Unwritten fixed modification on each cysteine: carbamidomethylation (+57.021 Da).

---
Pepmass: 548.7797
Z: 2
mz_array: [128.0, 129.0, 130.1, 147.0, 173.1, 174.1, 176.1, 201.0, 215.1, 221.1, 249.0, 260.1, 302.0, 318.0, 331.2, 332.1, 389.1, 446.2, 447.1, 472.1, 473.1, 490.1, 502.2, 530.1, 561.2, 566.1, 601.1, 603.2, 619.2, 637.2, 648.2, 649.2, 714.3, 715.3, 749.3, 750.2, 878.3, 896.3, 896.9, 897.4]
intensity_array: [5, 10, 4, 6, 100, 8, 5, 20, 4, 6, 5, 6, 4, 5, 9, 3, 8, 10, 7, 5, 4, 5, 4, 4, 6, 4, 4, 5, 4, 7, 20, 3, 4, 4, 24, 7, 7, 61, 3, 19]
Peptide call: TVFTSDDALK [very strong, 99%]
PTMs: none
Chemical formula: C48H77N11O18
Mass error: +0.0 ppm
Share of listed intensity explained: 67%
Cleavages seen: 8 of 9
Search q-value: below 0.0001
Source protein: Dihydrolipoyl dehydrogenase (Tery_3171, Q10ZM5)
Position in protein: 163-172
Protein's organism: Trichodesmium erythraeum
Order taken from the database: T1-V2
Fragment annotation:
* 147.0 = y1
* 260.1 = y2
* 331.2 = y3
* 446.2 = y4
* 561.2 = y5
* 648.2 = y6
* 749.3 = y7
* 896.3 = y8
* 201.0 = b2
* 129.0 = y1-18
* 878.3 = y8-18
* 173.1 = a2
* 649.2 = y6 13C
* 750.2 = y7 13C

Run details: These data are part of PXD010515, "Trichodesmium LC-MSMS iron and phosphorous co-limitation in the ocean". The sample is from Trichodesmium erythraeum IMS101. Experimental condition: strain: IMS101. Digestion of the proteins employed trypsin. MS/MS acquired on Orbitrap Fusion. Fragments were measured at unit resolution, so match them within 0.5 m/z.